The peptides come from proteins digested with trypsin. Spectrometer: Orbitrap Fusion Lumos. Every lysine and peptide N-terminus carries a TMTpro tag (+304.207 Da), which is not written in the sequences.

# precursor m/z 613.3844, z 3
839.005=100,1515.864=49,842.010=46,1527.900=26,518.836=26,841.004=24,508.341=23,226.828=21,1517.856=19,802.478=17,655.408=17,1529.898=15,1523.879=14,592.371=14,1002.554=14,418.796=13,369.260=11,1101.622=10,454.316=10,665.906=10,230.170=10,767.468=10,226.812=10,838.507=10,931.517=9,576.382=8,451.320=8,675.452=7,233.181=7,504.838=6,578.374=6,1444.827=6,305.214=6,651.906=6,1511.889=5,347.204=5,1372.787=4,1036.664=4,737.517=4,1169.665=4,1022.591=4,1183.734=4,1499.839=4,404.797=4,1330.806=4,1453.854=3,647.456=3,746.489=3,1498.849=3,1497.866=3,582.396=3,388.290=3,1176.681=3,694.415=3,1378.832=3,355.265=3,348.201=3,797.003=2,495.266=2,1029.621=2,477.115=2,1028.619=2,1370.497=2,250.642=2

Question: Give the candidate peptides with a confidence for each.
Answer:
1) KVAEFFGK (99%)

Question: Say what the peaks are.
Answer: 518.84 -> b4++, 508.34 -> y2, 802.48 -> y4, 655.41 -> y3, 592.37 -> b5++, 1002.55 -> y6, 418.80 -> b2++, 369.26 -> b1++, 1101.62 -> y7, 454.32 -> b3++, 665.91 -> b6++, 931.52 -> y5, 451.32 -> y1, 305.21 -> cleaved tag, 1036.66 -> b4, 737.52 -> b1, 1183.73 -> b5, 1330.81 -> b6, 694.42 -> b7++

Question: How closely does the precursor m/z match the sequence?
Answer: Using the theoretical m/z of 613.3834, one obtains an error of +1.6 ppm.

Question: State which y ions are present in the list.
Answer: y1, y2, y3, y4, y5, y6 and y7.

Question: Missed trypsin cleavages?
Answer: The missed-cleavage count is 1, with no cut after K1.

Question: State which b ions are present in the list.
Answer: b1, b2, b3, b4, b5, b6 and b7.